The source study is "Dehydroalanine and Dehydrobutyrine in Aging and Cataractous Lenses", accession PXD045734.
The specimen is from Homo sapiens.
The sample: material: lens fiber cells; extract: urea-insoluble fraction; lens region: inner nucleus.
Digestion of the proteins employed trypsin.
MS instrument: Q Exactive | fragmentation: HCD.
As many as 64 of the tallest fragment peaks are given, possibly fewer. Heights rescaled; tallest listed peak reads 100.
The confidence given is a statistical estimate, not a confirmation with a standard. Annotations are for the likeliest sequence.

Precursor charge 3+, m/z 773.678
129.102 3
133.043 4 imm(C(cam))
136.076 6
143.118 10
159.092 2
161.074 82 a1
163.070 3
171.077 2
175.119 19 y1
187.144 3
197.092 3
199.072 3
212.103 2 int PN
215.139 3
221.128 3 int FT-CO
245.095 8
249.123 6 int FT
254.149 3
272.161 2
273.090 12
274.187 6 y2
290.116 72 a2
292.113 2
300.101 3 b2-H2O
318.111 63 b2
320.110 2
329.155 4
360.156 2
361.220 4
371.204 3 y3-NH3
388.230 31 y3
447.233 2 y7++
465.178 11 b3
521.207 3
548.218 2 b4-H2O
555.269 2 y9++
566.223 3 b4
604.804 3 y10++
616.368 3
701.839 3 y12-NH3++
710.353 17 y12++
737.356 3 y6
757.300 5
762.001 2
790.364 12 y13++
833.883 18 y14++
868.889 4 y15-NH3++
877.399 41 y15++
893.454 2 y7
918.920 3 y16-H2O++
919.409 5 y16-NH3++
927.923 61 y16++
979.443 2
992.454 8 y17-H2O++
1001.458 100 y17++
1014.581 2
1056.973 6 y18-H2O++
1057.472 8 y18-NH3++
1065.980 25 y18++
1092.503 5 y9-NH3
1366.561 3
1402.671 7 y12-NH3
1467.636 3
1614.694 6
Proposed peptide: [+57.0215]-MEFTSSC[+57.0215]PNVSERSFDNVR
Assignment confidence: 80%
Lower-ranked matches: M[+57.0215]EFTSSC[+57.0215]PNVSERSFDNVR, probability 10%
The fragments leave the site open.
Protein: Beta-crystallin A3 (CRYBA1, P05813); Position in protein: 46-64; Taxon: Homo sapiens; Neutral mass: 2318.012 Da